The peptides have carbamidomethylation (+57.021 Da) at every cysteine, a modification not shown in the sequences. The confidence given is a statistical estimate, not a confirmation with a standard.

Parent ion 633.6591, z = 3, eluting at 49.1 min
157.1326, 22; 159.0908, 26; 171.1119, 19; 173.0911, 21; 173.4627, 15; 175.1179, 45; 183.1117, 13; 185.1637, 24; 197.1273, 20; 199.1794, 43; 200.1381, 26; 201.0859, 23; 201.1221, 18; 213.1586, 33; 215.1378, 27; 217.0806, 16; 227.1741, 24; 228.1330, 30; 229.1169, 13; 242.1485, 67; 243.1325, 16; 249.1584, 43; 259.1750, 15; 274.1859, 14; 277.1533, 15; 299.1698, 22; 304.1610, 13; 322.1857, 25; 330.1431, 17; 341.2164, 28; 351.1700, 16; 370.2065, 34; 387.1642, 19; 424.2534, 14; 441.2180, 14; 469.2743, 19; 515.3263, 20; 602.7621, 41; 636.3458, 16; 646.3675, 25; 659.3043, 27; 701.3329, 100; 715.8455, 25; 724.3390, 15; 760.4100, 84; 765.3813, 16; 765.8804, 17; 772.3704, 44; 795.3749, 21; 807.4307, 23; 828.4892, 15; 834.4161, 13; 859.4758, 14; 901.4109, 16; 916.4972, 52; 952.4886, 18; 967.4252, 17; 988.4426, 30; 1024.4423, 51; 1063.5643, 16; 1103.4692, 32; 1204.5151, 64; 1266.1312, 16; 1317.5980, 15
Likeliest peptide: AGLQVLITDSEAPYHER
Confidence: 99%
Also possible: none
Modifications: none; Molecular formula: C83H131N23O28; Theoretical neutral mass: 1897.9534 Da; Bonds covered: 13 of 16; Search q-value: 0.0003; Order not shown by the fragments: A1-L3, P13-Y14
Assigned peaks: 701.33 -> y5; 242.15 -> b3; 1204.52 -> y10; 175.12 -> y1; 772.37 -> y6; 602.76 -> y10^2+; 370.21 -> b4; 1103.47 -> y9; 988.44 -> y8; 341.22 -> int LQV; 659.30 -> y11^2+; 715.85 -> y12^2+; 299.17 -> int GLQ; 469.27 -> b5; 765.88 -> y13^2+ M+1; 901.41 -> y7; 765.38 -> y13^2+; 351.17 -> y5^2+; 1317.60 -> y11; 441.22 -> y3; 304.16 -> y2
Likely also present: EAFGVNMQIVR, 2+, precursor 632.33. Ions: 201.09 -> b2; 274.19 -> y2; 515.33 -> y4; 646.37 -> y5; 760.41 -> y6; 859.48 -> y7; 916.50 -> y8; 1063.56 -> y9

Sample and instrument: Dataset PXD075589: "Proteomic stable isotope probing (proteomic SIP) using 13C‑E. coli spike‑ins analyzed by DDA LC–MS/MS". Sample details: organism: mouse gut microbiome with Escherichia coli spike-in; material: feces peptides spiked with E. coli peptides; treatment: 13C-labeled E. coli peptide spike-in; dose: 50 atom% 13C. Digest: trypsin. Fragment spectra were generated by HCD and measured on Orbitrap Fusion.